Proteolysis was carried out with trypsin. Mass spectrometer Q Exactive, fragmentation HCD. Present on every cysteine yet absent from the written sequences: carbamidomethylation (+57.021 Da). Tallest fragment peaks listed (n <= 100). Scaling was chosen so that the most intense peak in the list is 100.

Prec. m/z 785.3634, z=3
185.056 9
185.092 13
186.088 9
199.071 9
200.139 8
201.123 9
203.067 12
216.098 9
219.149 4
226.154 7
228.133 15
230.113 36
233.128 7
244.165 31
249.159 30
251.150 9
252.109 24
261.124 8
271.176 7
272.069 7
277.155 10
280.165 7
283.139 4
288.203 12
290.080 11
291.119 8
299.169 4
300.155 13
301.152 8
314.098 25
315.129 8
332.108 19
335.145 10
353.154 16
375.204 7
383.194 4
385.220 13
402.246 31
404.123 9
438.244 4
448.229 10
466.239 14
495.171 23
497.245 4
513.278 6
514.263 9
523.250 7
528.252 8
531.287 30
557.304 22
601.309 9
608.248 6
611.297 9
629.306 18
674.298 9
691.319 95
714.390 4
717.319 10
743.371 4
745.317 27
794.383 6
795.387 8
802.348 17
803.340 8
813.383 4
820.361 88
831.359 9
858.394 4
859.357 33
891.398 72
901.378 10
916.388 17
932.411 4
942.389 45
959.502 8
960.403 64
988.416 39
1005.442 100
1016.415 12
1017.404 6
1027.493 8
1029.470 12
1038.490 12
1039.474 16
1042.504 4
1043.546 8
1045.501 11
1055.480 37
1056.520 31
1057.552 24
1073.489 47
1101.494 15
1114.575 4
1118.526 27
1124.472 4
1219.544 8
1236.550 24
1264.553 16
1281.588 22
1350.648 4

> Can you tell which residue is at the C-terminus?
Arginine, R.

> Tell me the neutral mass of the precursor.
With 1.00728 as the proton mass, (m/z − 1.00728) × 3 = 2353.068 Da.

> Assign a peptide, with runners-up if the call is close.
1. DSEYIHNTIYLNAECENLR - 99%

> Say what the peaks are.
  185.056 b2-H2O
  186.088 internal NA
  200.139 internal LN-CO
  203.067 b2
  216.098 internal NT
  228.133 internal LN
  249.159 internal YI-CO
  251.150 internal IH
  252.109 internal HN
  271.176 y2-NH3
  272.069 internal EC-H2O
  277.155 internal YI
  288.203 y2
  290.080 internal EC
  299.169 internal LNA
  314.098 b3-H2O
  315.129 internal NAE
  332.108 b3
  335.145 internal HNT-H2O
  353.154 internal HNT
  385.220 y3-NH3
  402.246 y3
  404.123 internal CEN
  466.239 internal IHNT
  495.171 b4
  513.278 y4-H2O
  514.263 y4-NH3
  528.252 internal YIHN
  531.287 y4
  674.298 y5-NH3
  691.319 y5
  717.319 a6
  745.317 b6
  802.348 y6-H2O
  803.340 y6-NH3
  820.361 y6
  831.359 a7
  859.357 b7
  891.398 y7
  932.411 a8
  942.389 b8-H2O
  960.403 b8
  988.416 y8-NH3
  1005.442 y8
  1045.501 a9
  1055.480 b9-H2O
  1073.489 b9
  1101.494 y9-NH3
  1118.526 y9
  1236.550 b10
  1264.553 y10-NH3
  1281.588 y10

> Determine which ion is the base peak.
The identity of the m/z 1005.442 peak is y8: the last 8 residues (NAECENLR), charge 1+.